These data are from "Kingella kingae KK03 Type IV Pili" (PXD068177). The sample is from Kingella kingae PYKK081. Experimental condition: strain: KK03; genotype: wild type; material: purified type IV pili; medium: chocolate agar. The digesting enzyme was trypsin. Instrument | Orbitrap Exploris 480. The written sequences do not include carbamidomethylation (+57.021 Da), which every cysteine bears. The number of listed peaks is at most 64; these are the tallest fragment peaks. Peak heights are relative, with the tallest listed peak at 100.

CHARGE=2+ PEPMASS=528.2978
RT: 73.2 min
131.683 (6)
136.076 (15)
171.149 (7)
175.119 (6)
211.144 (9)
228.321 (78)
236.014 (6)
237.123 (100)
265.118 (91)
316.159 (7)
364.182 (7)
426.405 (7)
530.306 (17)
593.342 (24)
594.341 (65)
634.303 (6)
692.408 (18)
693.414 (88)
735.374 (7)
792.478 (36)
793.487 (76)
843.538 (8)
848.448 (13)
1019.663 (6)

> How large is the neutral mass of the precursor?
1054.581 Da, obtained as 2 × (m/z − 1.00728).

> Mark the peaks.
175.119 [y1 +R], 593.342 [y5], 692.408 [y6 +V], 265.118 [b2 +TY], 316.159 [y3-NH3], 237.123 [a2], 136.076 [immonium Y]

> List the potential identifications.
  TYVVFITGR (99%)

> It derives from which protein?
PilC2 (pilC2, B6SE68), residues 1280 to 1288; it is shared, with other genes numbering 1.

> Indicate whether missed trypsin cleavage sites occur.
No site was missed.